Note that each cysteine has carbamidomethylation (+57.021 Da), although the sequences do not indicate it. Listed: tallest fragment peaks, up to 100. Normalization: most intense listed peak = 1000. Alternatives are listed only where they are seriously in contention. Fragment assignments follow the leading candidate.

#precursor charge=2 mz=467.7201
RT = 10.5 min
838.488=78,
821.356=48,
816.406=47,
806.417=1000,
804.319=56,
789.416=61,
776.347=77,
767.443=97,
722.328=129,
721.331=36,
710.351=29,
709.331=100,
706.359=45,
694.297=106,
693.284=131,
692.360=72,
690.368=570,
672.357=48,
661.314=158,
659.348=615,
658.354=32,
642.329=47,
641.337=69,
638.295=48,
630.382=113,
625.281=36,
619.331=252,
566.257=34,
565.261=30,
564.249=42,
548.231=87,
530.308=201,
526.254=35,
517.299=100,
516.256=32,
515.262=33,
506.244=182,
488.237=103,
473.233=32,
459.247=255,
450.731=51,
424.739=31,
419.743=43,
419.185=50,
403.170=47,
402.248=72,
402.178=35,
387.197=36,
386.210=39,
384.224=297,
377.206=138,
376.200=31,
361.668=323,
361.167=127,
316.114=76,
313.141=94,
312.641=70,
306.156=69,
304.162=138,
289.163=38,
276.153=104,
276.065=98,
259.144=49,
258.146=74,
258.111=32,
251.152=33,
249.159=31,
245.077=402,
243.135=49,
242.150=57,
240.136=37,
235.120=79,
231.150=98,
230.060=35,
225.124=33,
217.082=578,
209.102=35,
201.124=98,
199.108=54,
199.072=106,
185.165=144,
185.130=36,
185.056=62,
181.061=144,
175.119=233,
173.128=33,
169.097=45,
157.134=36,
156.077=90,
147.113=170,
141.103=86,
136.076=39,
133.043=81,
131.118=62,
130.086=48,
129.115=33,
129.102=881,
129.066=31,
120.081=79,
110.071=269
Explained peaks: 129.102 y1-H2O; 130.086 y1-NH3; 147.113 y1; 217.082 a2; 245.077 b2; 258.146 y2-H2O; 276.153 y2; 316.114 b3; 377.206 y3; 488.237 y4-H2O; 506.244 y4; 619.331 y5; 672.357 y6-H2O; 690.368 y6
Top candidate: DEALETEK
Assignment confidence: probable, 90%
Modifications: none; Precursor error: -3.7 ppm; Share of listed intensity explained: 31%; Species: Mus musculus; Order taken from the database: D1-E2

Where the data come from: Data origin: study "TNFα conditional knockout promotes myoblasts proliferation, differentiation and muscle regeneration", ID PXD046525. Derived from Mus musculus. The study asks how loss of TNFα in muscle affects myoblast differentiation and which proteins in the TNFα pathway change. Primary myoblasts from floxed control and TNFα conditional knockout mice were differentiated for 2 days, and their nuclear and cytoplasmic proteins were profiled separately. Sample details: material: primary myoblasts; genotype: floxed control (Tnf flox); time: 2 days differentiation; extract: cytoplasmic protein fraction. Digestion of the proteins employed trypsin. Acquisition: HCD on Orbitrap Exploris 480.